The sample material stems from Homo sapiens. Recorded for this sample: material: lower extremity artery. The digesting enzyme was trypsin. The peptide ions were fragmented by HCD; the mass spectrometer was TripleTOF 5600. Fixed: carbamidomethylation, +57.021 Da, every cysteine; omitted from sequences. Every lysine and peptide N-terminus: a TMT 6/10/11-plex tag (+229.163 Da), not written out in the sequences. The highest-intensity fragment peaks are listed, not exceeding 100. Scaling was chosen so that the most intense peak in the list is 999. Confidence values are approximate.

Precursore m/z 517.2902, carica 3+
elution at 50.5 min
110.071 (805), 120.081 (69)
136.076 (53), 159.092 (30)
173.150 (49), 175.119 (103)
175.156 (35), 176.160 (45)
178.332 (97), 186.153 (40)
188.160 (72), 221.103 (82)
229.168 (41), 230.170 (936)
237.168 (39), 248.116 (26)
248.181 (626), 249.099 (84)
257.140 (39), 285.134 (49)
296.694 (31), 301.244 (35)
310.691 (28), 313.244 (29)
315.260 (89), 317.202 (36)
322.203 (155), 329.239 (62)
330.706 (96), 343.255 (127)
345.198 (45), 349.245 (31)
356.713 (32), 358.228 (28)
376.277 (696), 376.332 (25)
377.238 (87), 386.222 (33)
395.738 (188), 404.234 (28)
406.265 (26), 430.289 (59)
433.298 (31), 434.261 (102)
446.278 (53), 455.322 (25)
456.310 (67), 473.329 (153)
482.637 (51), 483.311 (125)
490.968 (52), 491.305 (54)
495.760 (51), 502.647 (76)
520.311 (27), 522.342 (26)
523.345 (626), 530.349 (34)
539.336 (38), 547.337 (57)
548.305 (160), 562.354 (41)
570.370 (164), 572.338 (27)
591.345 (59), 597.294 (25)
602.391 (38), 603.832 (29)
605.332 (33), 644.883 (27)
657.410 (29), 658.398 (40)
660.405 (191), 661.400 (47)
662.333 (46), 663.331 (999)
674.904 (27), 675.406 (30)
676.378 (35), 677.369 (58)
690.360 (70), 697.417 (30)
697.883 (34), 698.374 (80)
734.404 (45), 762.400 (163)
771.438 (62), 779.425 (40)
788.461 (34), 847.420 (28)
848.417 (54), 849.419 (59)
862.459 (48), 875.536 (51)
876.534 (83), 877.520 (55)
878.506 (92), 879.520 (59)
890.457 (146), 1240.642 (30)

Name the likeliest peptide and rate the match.
FGNDVQHFK [firm]

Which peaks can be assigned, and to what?
663.331	b4
230.170	tag ion
110.071	imm H
376.277	y1
523.345	y2
660.405	y3
762.400	b5
548.305	b3
890.457	b6
434.261	b2
330.706	y3^2+
377.238	b1
120.081	imm F
771.438	y4-NH3
285.134	internal HF
862.459	a6
734.404	a5
257.140	internal HF-CO
788.461	y4
386.222	y4-NH3^2+
349.245	a1
520.311	a3
406.265	a2